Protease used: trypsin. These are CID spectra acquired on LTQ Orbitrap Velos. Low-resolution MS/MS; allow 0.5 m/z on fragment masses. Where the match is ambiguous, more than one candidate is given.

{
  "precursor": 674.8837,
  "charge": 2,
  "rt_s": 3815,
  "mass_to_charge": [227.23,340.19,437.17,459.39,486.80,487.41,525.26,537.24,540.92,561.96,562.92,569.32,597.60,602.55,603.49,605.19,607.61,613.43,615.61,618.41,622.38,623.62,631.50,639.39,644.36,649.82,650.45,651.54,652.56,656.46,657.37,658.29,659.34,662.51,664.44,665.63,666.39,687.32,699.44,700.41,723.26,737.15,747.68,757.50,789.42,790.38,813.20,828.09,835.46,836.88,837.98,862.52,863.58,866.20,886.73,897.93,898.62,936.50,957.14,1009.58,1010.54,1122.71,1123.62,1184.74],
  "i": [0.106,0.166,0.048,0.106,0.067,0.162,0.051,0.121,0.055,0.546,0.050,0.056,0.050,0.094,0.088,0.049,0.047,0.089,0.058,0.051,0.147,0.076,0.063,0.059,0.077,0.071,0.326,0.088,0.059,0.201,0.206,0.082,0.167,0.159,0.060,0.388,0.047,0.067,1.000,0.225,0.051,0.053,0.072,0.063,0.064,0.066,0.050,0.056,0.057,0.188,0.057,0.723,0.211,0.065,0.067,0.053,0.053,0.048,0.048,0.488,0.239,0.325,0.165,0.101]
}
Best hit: LILFYPQEIGR
Confidence: 0.99
Chemical formula: C65H101N15O16
Calculated mass: 1347.7551 Da
Mass error: -1.6 ppm
Share of listed intensity explained: 60%
Observed mass: 1347.753 Da
Matched peaks:
mz,ion
602.55,y5+
699.44,y6+
862.52,y7+
1009.58,y8+
1122.71,y9+
561.96,y9++
618.41,y10++
227.23,b2+
340.19,b3+
487.41,b4+
650.45,b5+
459.39,a4+
665.63,parent-H2O++
651.54,b5+ isotope
700.41,y6+ isotope
863.58,y7+ isotope
1010.54,y8+ isotope
1123.62,y9+ isotope